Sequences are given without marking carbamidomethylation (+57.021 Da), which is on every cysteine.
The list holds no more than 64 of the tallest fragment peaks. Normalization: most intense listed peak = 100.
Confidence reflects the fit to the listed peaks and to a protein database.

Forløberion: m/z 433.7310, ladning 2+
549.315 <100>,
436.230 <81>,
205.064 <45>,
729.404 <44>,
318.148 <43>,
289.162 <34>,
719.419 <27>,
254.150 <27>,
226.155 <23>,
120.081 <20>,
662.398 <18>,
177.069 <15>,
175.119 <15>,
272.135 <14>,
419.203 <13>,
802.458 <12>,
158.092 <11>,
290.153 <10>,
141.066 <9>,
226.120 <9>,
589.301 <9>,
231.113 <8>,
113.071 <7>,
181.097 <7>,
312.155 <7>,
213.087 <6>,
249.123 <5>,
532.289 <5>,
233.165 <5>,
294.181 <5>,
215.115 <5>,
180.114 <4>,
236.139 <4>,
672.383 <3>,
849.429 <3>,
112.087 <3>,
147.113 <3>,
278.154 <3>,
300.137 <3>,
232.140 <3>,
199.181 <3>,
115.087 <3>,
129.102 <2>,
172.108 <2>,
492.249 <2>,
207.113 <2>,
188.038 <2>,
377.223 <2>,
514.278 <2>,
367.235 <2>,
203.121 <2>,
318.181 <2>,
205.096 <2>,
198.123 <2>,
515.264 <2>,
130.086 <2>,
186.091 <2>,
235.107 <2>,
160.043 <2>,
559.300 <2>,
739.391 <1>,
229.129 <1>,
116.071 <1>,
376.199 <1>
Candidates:
#1 M(ox)GLLFGGR (99%)
PTMs: oxidation on M1; Chemical formula: C38H63N11O10S; Calculated mass: 865.4480 Da; Precursor mass error: -0.6 ppm; Backbone bonds with an ion: 7 of 7; Neutral mass: 865.447 Da; Order not fixed by the main ion series: none
Interpreted peaks: 112.09 immonium R-NH3 | 120.08 immonium F | 141.07 b2-CH4SO+ | 158.09 y1-NH3+ | 175.12 y1+ | 177.07 a2+ | 205.06 b2+ | 205.10 internal FG | 215.12 y2-NH3+ | 232.14 y2+ | 254.15 b3-CH4SO+ | 272.14 y3-NH3+ | 289.16 y3+ | 290.15 a3+ | 300.14 b3-H2O+ | 318.15 b3+ | 318.18 internal LFG | 367.24 b4-CH4SO+ | 419.20 y4-NH3+ | 436.23 y4+ | 532.29 y5-NH3+ | 549.32 y5+ | 662.40 y6+ | 719.42 y7+

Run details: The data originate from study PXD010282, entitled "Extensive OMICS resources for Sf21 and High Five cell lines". Organisms in this study: Spodoptera frugiperda and Trichoplusia ni. The sample: strain: Sf21; material: cells; extract: tryptic peptides, high pH reversed-phase prefractionated; method: MaxQuant Andromeda peak list, HCD FTMS. Digested with trypsin. Processing: isotope clusters collapsed and converted to charge 1; other peaks left as measured.